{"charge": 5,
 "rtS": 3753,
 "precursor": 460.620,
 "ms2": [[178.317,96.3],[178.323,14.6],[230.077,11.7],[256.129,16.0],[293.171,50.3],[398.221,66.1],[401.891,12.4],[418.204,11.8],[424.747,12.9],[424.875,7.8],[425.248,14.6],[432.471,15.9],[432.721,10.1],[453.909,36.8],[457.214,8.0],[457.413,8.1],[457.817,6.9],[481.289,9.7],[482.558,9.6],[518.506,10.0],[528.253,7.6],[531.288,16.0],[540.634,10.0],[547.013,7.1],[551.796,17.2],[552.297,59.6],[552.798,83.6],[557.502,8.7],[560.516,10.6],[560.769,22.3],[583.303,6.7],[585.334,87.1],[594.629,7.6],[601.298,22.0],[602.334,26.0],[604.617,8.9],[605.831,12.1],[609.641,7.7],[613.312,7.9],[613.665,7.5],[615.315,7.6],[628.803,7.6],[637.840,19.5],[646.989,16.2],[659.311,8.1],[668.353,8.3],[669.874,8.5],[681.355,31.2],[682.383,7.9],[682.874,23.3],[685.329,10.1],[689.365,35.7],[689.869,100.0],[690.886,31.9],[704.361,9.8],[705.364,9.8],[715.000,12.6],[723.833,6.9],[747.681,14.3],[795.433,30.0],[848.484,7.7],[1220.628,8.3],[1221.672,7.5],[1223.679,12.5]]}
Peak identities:
| m/z | ion |
|---|---|
| 646.989 | z16(3+) |
| 685.329 | z17(3+) |
| 230.077 | b2 |
| 601.298 | c10(2+) |
| 482.558 | c12(3+) |
Suggested sequence: NDDLDLRADRDELHDYAPR - probable, 90%
Theoretical neutral mass: 2298.0625 Da
Cleavages seen: 4 of 18
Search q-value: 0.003
Observed mass: 2298.064 Da

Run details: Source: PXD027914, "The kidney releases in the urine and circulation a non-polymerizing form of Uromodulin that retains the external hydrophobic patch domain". Peptides were produced with trypsin as the protease. MS2 fragmentation method: EThcD.